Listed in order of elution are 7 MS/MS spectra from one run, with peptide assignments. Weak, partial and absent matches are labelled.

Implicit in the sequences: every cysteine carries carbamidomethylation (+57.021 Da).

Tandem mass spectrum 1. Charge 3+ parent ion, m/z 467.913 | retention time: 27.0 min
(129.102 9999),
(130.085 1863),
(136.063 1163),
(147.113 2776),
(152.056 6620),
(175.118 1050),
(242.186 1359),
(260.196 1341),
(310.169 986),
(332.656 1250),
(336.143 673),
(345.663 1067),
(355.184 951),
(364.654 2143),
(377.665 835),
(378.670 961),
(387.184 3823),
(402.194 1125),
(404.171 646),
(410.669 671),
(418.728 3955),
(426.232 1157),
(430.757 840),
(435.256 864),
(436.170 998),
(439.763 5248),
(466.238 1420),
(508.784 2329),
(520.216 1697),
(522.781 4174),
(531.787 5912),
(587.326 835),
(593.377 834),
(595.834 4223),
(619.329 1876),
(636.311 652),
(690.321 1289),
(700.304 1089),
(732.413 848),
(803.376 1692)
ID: LKS(ph)DERPVHIK
How sure: 0.99
What each peak is: 129.10 y1-H2O | 130.09 y1-NH3 | 147.11 y1 | 242.19 b2 | 260.20 y2 | 426.23 b4-H3PO4 | 430.76 y7-H2O²⁺ | 435.26 precursor-H3PO4³⁺ | 439.76 y7²⁺ | 522.78 b9-H3PO4²⁺ | 531.79 y9-H3PO4²⁺ | 593.38 y5 | 595.83 y10-H3PO4²⁺ | 636.31 y10-NH3²⁺

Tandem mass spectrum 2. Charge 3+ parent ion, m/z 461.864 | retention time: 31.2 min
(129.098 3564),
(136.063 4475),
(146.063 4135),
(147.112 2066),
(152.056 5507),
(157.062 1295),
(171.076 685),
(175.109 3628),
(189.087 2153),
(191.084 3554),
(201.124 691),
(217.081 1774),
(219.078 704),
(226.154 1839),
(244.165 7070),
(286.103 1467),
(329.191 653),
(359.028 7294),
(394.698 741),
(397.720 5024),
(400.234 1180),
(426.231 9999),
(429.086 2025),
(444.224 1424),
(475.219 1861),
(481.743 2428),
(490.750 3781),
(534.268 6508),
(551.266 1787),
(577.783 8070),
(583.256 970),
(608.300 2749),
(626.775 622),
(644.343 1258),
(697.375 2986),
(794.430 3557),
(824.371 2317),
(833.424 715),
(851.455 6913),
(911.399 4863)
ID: MSSEGPPRMS(ph)PK
How sure: 0.99
What each peak is: 147.11 y1 | 189.09 int. SE-CO | 191.08 a2 | 217.08 int. SE | 219.08 b2 | 226.15 y2-H2O | 244.17 y2 | 397.72 y7-H3PO4²⁺ | 426.23 y8-H3PO4²⁺ | 444.22 y4-H3PO4 | 475.22 y8²⁺ | 490.75 y9-H3PO4²⁺ | 534.27 y10-H3PO4²⁺ | 577.78 y11-H3PO4²⁺ | 583.26 y10²⁺ | 626.78 y11²⁺ | 697.38 y6-H3PO4 | 794.43 y7-H3PO4 | 824.37 b8-H2O | 851.46 y8-H3PO4

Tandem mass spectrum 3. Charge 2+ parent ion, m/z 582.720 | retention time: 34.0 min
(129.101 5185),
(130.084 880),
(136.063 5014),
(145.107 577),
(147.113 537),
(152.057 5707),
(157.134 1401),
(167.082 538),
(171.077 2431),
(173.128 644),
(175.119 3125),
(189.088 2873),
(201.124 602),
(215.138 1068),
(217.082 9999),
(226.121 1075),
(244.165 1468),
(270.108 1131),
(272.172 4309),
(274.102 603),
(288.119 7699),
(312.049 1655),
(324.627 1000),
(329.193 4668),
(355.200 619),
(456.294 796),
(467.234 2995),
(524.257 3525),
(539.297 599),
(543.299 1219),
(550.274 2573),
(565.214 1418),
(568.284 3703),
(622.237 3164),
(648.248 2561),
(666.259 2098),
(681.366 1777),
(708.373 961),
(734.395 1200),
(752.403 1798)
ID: TDALTS(ph)S(ph)PGR
How sure: 0.90
Other candidates: TDALT(ph)SS(ph)PGR - 0.05
Same sequence; the site is what is uncertain.
What each peak is under the best match: 175.12 y1 | 189.09 a2 | 217.08 b2 | 270.11 b3-H2O | 288.12 b3 | 329.19 y3 | 565.21 y5-H3PO4 | 666.26 y6-H3PO4

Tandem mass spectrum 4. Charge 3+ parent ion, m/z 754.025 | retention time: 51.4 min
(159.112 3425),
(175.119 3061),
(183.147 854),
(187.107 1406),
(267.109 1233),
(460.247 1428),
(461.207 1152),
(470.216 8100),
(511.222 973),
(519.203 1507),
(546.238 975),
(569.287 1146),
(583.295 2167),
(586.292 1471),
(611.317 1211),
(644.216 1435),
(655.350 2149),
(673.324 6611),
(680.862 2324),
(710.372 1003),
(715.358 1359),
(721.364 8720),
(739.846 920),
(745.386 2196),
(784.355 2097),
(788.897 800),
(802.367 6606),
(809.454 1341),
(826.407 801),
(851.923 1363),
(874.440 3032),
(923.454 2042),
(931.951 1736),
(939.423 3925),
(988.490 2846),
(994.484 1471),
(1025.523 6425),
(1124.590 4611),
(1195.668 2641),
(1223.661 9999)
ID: SVIDLRPEDVVHESGS(ph)LGDR
How sure: 0.99
What each peak is: 159.11 a2 | 175.12 y1 | 187.11 b2 | 267.11 int. HE | 460.25 y4 | 470.22 y9-H3PO4²⁺ | 519.20 y9²⁺ | 569.29 y11-H3PO4²⁺ | 586.29 y6-H3PO4 | 673.32 y7-H3PO4 | 680.86 b12²⁺ | 721.36 precursor-H3PO4³⁺ | 739.85 y14-H3PO4²⁺ | 745.39 b13²⁺ | 788.90 b14²⁺ | 802.37 y8-H3PO4 | 851.92 b16-H3PO4²⁺ | 874.44 y16-H3PO4²⁺ | 931.95 y17-H3PO4²⁺ | 939.42 y9-H3PO4 | 988.49 y18-H3PO4²⁺ | 994.48 b19-H3PO4²⁺ | 1025.52 b9 | 1124.59 b10 | 1195.67 a11 | 1223.66 b11

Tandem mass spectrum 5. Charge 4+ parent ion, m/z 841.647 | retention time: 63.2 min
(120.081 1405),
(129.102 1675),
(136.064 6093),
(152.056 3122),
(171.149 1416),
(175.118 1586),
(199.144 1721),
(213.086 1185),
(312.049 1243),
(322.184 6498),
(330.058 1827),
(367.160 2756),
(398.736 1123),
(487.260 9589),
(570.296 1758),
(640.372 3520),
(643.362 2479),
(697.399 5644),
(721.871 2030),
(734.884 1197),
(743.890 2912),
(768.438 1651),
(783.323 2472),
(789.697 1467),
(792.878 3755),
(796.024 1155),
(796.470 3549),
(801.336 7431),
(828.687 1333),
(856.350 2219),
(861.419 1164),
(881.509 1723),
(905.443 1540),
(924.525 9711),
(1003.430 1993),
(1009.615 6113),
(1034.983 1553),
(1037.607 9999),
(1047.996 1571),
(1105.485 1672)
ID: RVVLGDGVQLPPGDYSTT(ph)PGGTLFSTT(ph)PGGTR
How sure: 0.35
Other candidates: RVVLGDGVQLPPGDYS(ph)TTPGGTLFSTT(ph)PGGTR - 0.15; RVVLGDGVQLPPGDYSTTPGGT(ph)LFSTT(ph)PGGTR - 0.10; RVVLGDGVQLPPGDY(ph)STTPGGTLFSTT(ph)PGGTR - 0.10; none of these - 0.30
Same sequence; the site is what is uncertain.
What each peak is under the best match: 120.08 b2-NH3²⁺ | 171.15 int. VV-CO | 175.12 y1 | 199.14 int. VV | 367.16 int. PPGD | 398.74 b8²⁺ | 487.26 y5 | 570.30 y6-H3PO4 | 640.37 b6 | 697.40 b7 | 796.47 b8 | 856.35 y8 | 905.44 y9-H3PO4 | 924.53 b9 | 1003.43 y9 | 1009.62 a10 | 1037.61 b10

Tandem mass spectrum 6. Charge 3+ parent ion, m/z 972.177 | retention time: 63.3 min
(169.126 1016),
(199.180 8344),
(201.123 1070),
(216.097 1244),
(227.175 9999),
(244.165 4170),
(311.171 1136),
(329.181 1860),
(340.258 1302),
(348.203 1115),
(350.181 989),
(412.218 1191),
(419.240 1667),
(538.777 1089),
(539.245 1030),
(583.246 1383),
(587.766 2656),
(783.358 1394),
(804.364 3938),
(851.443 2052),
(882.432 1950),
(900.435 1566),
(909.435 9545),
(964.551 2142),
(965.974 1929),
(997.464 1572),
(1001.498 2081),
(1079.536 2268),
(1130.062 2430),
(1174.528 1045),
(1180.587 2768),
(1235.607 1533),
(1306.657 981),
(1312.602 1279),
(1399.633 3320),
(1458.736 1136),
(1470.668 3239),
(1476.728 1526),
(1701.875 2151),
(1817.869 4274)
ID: ILLSQTTGVAIPLHASSLDDVSLAST(ph)PK
How sure: 0.75
Other candidates: ILLSQTTGVAIPLHASSLDDVSLAS(ph)TPK - 0.20
Same sequence; the site is what is uncertain.
What each peak is under the best match: 199.18 a2 | 201.12 int. LS | 216.10 int. SQ | 227.18 b2 | 244.17 y2 | 311.17 int. LSQ-H2O | 329.18 int. LSQ | 340.26 b3 | 348.20 int. PLH | 419.24 int. PLHA | 583.25 y5 | 783.36 y7 | 804.36 y15²⁺ | 882.43 y8 | 900.44 y17-H2O²⁺ | 909.44 y17²⁺ | 965.97 y18²⁺ | 997.46 y9 | 1001.50 y19²⁺ | 1079.54 y21²⁺ | 1130.06 y22²⁺ | 1180.59 y23²⁺ | 1235.61 y24-H2O²⁺ | 1312.60 y12 | 1399.63 y13 | 1470.67 y14 | 1817.87 y17

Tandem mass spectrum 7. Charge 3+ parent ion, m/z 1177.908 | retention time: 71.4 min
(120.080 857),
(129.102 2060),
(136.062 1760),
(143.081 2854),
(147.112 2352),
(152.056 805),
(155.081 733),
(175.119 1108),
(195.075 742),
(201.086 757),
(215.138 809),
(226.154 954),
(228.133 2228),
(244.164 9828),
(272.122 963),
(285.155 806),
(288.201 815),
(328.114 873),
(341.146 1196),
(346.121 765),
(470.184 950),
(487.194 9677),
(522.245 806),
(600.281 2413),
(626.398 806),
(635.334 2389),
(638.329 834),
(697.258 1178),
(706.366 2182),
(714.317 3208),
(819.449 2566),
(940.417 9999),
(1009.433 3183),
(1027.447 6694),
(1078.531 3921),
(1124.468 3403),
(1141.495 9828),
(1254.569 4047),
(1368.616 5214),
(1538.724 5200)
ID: AAETDPGMVHLALGSDLTTLGLNLNSPENLY(ph)PK
How sure: 0.90
What each peak is: 129.10 y1-H2O | 143.08 b2 | 147.11 y1 | 155.08 int. PG | 201.09 int. AE | 215.14 int. LT | 226.15 y2-H2O | 228.13 int. LN | 244.16 y2 | 272.12 b3 | 285.16 int. GLN | 328.11 int. ETD-H2O | 341.15 int. PEN | 346.12 int. ETD | 470.18 b5-H2O | 487.19 y3 | 522.25 int. PGMVH | 600.28 y4 | 635.33 int. PGMVHL | 697.26 int. PENLY(ph) | 714.32 y5 | 940.42 y7 | 1009.43 b10 | 1027.45 y8 | 1124.47 y9-NH3 | 1141.50 y9 | 1254.57 y10 | 1368.62 y11 | 1538.72 y13

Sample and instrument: The sample analysed here came from Homo sapiens. Conditions of this sample: material: cancer cell line. The digesting enzyme was trypsin. Spectra from Q Exactive Plus.